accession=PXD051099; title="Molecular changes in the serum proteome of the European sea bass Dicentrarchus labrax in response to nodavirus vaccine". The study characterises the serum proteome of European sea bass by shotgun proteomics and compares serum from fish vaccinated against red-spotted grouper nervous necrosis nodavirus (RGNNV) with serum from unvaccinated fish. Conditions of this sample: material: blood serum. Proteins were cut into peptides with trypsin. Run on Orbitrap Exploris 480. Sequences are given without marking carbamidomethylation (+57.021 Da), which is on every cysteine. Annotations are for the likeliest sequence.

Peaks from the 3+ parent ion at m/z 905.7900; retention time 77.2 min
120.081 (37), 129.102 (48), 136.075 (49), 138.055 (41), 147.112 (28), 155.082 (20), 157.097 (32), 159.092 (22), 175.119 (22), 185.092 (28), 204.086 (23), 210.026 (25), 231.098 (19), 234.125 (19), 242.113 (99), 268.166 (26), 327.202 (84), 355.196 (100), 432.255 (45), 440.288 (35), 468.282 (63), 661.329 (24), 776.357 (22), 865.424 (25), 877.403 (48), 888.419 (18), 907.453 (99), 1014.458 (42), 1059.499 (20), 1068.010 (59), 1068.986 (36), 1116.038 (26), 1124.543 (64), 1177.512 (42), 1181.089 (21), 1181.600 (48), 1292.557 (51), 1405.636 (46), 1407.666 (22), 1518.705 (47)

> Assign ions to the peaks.
y1 +R = 175.119, y4 +GLS = 432.255, y6 +ND = 661.329, y7 +D = 776.357, y8 +T = 877.403, y9 +H = 1014.458, y10 +Y = 1177.512, y11 +D = 1292.557, y12 +L = 1405.636, y13 +L = 1518.705, y19^2 = 1068.010, y20^2 +I = 1124.543, y21^2 +I = 1181.089, b2 +SP = 185.092, b3 +G = 242.113, b4 +L = 355.196, b5 +I = 468.282, y19-17^2 = 1059.499, y20-17^2 = 1116.038, a2 = 157.097, a4 = 327.202, a5 = 440.288, internal PG = 155.082, internal PGL = 268.166, immonium Y = 136.075, y21^2 M+1 = 1181.600

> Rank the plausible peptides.
SPGLIITNSNTVLLDYHTDNDGLSR
Reliability: 0.99

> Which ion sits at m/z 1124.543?
The ion at m/z 1124.543 is y20^2, corresponding to the last 20 residues (ITNSNTVLLDYHTDNDGLSR), charge 2+.

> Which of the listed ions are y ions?
y1, y4, y6, y7, y8, y9, y10, y11, y12, y13, y19, y20 and y21.